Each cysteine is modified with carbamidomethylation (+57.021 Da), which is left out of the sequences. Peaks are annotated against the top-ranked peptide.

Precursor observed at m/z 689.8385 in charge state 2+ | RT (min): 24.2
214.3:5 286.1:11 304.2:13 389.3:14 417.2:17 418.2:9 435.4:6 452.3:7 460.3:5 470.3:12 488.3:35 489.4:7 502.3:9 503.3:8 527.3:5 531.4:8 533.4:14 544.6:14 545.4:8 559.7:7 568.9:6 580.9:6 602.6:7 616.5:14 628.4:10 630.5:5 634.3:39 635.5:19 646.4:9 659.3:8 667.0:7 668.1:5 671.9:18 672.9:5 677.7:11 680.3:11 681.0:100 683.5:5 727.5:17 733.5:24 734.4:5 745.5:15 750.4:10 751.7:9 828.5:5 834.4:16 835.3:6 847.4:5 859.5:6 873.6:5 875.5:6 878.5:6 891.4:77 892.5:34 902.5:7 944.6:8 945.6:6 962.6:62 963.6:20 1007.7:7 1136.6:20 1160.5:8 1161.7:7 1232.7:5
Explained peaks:
  286.1 b3-H2O
  304.2 b3
  389.3 a4
  417.2 b4
  460.3 a5
  470.3 b5-H2O
  488.3 b5
  489.4 b5 M+1
  527.3 b6-H2O
  533.4 y5
  616.5 y6-H2O
  628.4 b7-H2O
  634.3 y6
  635.5 y6 M+1
  646.4 b7
  681.0 precursor-H2O 2+
  727.5 b8-H2O
  733.5 y7
  734.4 y7 M+1
  745.5 b8
  828.5 b9-H2O
  834.4 y8
  835.3 y8 M+1
  873.6 y9-H2O
  891.4 y9
  892.5 y9 M+1
  944.6 y10-H2O
  962.6 y10
  963.6 y10 M+1
  1232.7 b13
Peptide call: STDIAGTVTDEAAK (0.99)
Molecular formula: C56H95N15O25; Precursor error: +0.1 ppm; Bond coverage: 8 of 13; Source protein: Xylulose kinase (xylB, A0AAC9QVY4); Order not shown by the fragments: S1-D3, D10-A13

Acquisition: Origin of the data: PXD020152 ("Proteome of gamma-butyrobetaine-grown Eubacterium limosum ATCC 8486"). This one is from Eubacterium limosum. Sample details: strain: ATCC 8486; genome: CP019962.1; material: cells; treatment: gamma-butyrobetaine as growth substrate; dose: 50 mM; medium: defined anaerobic low salt medium. The protease used was trypsin. Which instrument? Orbitrap Fusion. Fragments were measured at unit resolution, so match them within 0.5 m/z.